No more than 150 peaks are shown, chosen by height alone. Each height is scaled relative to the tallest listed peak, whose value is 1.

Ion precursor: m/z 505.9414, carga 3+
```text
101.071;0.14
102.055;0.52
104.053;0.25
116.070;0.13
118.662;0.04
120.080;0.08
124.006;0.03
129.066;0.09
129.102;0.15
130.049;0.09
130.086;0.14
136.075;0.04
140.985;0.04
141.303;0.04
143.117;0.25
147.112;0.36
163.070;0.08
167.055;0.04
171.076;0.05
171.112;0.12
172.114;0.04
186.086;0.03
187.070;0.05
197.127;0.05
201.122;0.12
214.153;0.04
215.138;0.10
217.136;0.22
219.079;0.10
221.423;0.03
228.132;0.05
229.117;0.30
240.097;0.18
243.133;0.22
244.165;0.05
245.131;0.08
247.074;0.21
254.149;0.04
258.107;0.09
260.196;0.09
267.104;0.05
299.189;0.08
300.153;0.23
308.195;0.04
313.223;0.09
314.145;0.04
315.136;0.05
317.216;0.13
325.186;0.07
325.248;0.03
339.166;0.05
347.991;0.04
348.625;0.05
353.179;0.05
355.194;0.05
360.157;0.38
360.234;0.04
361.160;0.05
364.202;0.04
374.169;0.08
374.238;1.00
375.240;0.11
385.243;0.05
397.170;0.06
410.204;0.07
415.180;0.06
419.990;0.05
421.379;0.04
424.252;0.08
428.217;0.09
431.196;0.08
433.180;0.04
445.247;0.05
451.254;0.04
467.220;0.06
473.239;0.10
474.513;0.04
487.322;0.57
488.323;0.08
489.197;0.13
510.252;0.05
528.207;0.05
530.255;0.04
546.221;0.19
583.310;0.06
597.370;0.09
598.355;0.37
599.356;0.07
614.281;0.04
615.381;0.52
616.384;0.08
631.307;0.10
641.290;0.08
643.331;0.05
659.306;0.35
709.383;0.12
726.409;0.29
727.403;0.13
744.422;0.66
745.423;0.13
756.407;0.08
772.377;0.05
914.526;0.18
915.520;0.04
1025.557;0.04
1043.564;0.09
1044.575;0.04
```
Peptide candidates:
1. IDMLEGLEQIGGIK [secure, 99%]
Modifications: none; Monoisotopic mass: 1514.8014 Da; Precursor mass error: +0.6 ppm; Bond coverage: 12 of 13; Taxon: Marchantia polymorpha; Precursor neutral mass: 1514.802 Da
Fragment assignments: 374.238 y4, 744.422 y7, 487.322 y5, 615.381 y6, 102.055 imm E, 360.157 b3, 598.355 y6-NH3, 147.112 y1, 659.306 b6, 229.117 b2, 726.409 y7-H2O, 143.117 int(GL-CO), 104.053 imm M, 300.153 int(LEG), 243.133 int(LE), 217.136 int(ML-CO), 247.074 int(DM), 914.526 y9, 240.097 int(EQ-H2O), 129.102 y1-H2O, 130.086 y1-NH3, 101.071 imm Q, 489.197 int(DMLE), 317.216 y3, 745.423 y7 iso1, 727.403 y7-NH3, 171.112 int(GL), 201.122 a2, 375.240 y4 iso1, 473.239 b4, 215.138 int(LE-CO), 219.079 int(DM-CO), 631.307 a6, 260.196 y2, 258.107 int(EQ), 1043.564 y10, 374.169 int(MLE), 245.131 int(ML), 616.384 y6 iso1, 488.323 y5 iso1, 641.290 b6-H2O, 431.196 int(MLEG), 599.356 y6-NH3 iso1, 228.132 int(IGG), 244.165 y5^2, 361.160 b3 iso1, 187.070 int(EG), 445.247 a4, 364.202 y7-NH3^2, 1025.557 y10-H2O, 1044.575 y10 iso1, 172.114 int(GL) iso1, 308.195 y6^2

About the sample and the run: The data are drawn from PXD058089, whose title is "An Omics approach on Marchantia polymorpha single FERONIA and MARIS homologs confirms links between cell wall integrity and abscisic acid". Source species: Marchantia polymorpha. Recorded for this sample: run type: fraction series; material: thallus with rhizoids; pooled conditions: Tak-1, Tak-2, Mpfer-1, Mpmri-1; extract: strong cation exchange fractionation; fraction: SCX fraction 7. Protease: trypsin. Fragmentation: HCD; instrument: Q Exactive Plus.